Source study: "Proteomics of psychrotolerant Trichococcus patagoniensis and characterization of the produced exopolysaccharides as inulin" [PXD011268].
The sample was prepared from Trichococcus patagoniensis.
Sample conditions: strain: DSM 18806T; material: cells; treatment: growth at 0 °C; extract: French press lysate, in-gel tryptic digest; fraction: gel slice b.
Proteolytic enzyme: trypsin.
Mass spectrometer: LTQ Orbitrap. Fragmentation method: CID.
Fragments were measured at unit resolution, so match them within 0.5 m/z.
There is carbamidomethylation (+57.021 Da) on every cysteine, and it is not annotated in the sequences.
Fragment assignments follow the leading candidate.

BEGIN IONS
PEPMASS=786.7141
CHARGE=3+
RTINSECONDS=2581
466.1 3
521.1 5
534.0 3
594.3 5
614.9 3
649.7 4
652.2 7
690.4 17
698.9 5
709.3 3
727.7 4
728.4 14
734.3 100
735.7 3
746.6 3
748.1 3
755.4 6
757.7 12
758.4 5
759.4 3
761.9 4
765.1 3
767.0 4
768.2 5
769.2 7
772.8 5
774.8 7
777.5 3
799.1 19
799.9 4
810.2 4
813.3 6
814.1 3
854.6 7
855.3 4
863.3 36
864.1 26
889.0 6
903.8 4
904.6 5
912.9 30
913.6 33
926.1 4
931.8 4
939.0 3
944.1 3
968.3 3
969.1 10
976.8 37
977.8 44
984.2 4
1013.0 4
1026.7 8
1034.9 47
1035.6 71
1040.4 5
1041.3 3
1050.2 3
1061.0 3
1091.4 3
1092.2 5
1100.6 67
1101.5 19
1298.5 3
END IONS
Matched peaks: 466.1 is y(3) +YQR, 594.3 is y(4) +K, 709.3 is y(5) +D, 1040.4 is y(8) +TET, 698.9 is y(11)^2 +VKE, 755.4 is y(12)^2 +L, 799.1 is y(13)^2 +S, 863.3 is y(14)^2 +E, 912.9 is y(15)^2 +V, 977.8 is y(16)^2 +E, 1034.9 is y(17)^2 +D, 1100.6 is y(18)^2 +M, 734.3 is y(18)^3, 757.7 is y(19)^3 +A, 728.4 is y(18)-H2O^3 or y(18)-NH3^3, 1041.3 is y(8)+i
Peptide matches:
1. SAMDEVESLVKETETDKYQR [99%]
Chemical formula: C98H160N26O39S; Bonds covered: 13 of 19; Taxon: Trichococcus patagoniensis